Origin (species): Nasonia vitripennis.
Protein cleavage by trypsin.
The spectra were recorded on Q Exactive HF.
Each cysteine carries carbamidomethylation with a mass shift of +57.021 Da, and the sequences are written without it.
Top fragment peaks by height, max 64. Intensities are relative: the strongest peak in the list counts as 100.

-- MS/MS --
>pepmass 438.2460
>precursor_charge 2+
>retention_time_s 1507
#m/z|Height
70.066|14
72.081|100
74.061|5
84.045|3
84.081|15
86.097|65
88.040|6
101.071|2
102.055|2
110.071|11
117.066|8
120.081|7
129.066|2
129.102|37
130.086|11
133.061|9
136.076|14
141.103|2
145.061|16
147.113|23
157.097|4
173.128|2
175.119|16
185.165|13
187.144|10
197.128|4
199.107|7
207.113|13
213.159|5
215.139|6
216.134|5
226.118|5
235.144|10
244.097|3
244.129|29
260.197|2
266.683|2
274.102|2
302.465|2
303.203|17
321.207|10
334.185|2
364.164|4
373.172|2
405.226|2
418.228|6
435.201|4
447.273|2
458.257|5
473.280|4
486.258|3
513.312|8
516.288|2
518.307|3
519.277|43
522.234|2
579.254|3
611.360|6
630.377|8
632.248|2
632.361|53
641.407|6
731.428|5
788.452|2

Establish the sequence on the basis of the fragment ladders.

With m/z 438.2460 and charge 2+, the precursor has a neutral mass of 874.477 Da.

From the C-terminus, the y series, with water plus one proton (19.018) as its origin:
y1 147.113: +128.095 = K
y(n) 303.203: +156.090 = perhaps R, or G + V (order unknown)
y(n) 418.228: +115.025 = D
y(n) 519.277: +101.049 = T
y(n) 632.361: +113.084 = L/I
y(n) 731.428: +99.067 = V
y(n) 788.452: +57.024 = G
Gap between the last y ion and the whole peptide (MH+): 87.03 = S

Here is the b series, read from the N-terminus and starting from a proton (1.007):
b2 145.061: +144.054 = perhaps G + S (order unknown)
b3 244.129: +99.068 = V
b5 458.257: +214.128 = perhaps L/I + T (order unknown)

What the steps support is SGVLTD<gap 156.090>K; they leave the rest open. Mass does not tell L from I, so L stands for either.

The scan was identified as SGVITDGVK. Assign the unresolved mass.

Gap 156.090 -> GV (156.090)
Calculated mass 874.476 Da; observed 874.477 Da.

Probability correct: 0.99
Annotation: 72.081 is Imm-V, 74.061 is Imm-T, 84.081 is Imm-K-17, 86.097 is Imm-L/I, 88.040 is Imm-D, 117.066 is a2, 129.102 is y1-18, 130.086 is y1-17, 145.061 is b2, 147.113 is y1, 157.097 is internal GV, 185.165 is internal VI-28, 187.144 is internal IT-28, 197.128 is internal IT-18, 213.159 is internal VI, 215.139 is internal IT, 216.134 is a3, 226.118 is b3-18, 244.129 is b3, 274.102 is internal TDG, 303.203 is y3, 373.172 is internal TDGV, 418.228 is y4, 458.257 is b5, 519.277 is y5, 632.361 is y6, 731.428 is y7, 788.452 is y8